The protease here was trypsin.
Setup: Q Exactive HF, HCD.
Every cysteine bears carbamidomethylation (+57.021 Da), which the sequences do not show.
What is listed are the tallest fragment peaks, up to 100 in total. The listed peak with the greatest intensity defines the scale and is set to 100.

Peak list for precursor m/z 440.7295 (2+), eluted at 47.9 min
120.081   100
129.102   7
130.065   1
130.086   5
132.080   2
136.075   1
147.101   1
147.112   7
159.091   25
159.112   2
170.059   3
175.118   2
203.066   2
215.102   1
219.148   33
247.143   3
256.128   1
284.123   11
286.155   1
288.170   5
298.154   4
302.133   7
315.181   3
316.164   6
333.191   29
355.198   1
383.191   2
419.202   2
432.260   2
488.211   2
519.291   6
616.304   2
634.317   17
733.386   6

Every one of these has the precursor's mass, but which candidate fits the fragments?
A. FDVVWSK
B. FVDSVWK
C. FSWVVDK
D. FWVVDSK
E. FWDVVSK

Result: B, FVDSVWK.

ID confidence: confident, 99%
Interpreted peaks: immonium F (120.081); y1-H2O (129.102); y1-NH3 (130.086); y1 (147.112); immonium W (159.091); int DS (203.066); int VD (215.102); a2 (219.148); b2 (247.143); int VDS-H2O (284.123); int VW (286.155); int VDS (302.133); y2-H2O (315.181); y2-NH3 (316.164); y2 (333.191); y3 (432.260); int DSVW (488.211); y4 (519.291); y5-H2O (616.304); y5 (634.317); y6 (733.386)